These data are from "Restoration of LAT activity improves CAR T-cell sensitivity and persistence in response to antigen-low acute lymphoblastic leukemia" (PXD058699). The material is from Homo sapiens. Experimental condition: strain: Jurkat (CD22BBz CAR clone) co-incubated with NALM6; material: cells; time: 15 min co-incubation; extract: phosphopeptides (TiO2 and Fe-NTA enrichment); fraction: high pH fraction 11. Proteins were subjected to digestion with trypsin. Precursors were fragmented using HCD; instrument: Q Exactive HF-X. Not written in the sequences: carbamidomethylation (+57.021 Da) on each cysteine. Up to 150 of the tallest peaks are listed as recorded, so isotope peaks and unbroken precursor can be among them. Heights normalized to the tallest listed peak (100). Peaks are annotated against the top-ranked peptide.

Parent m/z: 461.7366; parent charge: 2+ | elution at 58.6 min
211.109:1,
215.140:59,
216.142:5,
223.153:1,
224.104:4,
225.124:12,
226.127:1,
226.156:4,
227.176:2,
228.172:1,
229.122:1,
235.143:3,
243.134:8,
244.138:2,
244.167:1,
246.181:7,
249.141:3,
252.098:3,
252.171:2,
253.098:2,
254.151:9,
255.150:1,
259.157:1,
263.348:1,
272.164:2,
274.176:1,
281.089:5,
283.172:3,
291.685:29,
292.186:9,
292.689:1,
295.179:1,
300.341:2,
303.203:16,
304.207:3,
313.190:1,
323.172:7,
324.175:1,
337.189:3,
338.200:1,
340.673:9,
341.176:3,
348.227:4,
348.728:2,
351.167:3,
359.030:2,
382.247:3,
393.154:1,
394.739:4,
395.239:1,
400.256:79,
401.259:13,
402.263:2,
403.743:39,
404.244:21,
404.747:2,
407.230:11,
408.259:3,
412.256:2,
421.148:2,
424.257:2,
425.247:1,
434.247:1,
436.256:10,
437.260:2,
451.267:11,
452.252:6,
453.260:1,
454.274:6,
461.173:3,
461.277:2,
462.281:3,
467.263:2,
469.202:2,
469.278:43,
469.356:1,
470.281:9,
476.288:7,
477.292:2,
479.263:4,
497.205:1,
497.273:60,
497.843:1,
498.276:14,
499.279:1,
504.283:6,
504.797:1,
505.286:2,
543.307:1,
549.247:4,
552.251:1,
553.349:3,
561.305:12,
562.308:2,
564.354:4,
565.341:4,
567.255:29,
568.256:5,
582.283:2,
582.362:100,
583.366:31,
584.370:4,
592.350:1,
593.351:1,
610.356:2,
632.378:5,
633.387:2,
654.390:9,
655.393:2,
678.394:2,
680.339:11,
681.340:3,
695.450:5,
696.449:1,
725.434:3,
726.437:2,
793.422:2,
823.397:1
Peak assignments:
y2 246.181
y3 303.203
y4 400.256
y5 567.255
y6 680.339
y6++ 340.673
y7 793.422
b2 243.134
y2-H2O 228.172
y4-H2O 382.247
y5-H3PO4 469.278
y5-H2O 549.247
y5-H3PO4++ 235.143
y6-H3PO4 582.362
y6-H3PO4++ 291.685
y7-H3PO4 695.450
y7-H3PO4++ 348.227
b2-H2O 225.124
a2 215.140
int LL 227.176
int PGV 254.151
int LS(ph) 281.089
int S(ph)PGV 421.148
a2 isotope 216.142
b2-H2O isotope 226.127
b2 isotope 244.138
y6-H3PO4++ isotope 292.186
y6-H3PO4++ 2nd isotope 292.689
y3 isotope 304.207
y6++ isotope 341.176
y7-H3PO4++ isotope 348.728
y4 isotope 401.259
y4 2nd isotope 402.263
y5-H3PO4 isotope 470.281
y5 isotope 568.256
y6-H3PO4 isotope 583.366
y6-H3PO4 2nd isotope 584.370
y6 isotope 681.340
y7-H3PO4 isotope 696.449
Best hit: ELLS(ph)PGVK (prob. 99%)
Chemical formula: C38H68N9O15P; Calculated monoisotopic mass: 921.4572 Da; Mass error: +1.5 ppm; Explained intensity: 60%; Backbone bonds with an ion: 6 of 7; Protein match: Ubiquitin carboxyl-terminal hydrolase 10 (USP10, Q14694); Protein positions: 715-722; Protein's organism: Homo sapiens; Order not fixed by the main ion series: V7-K8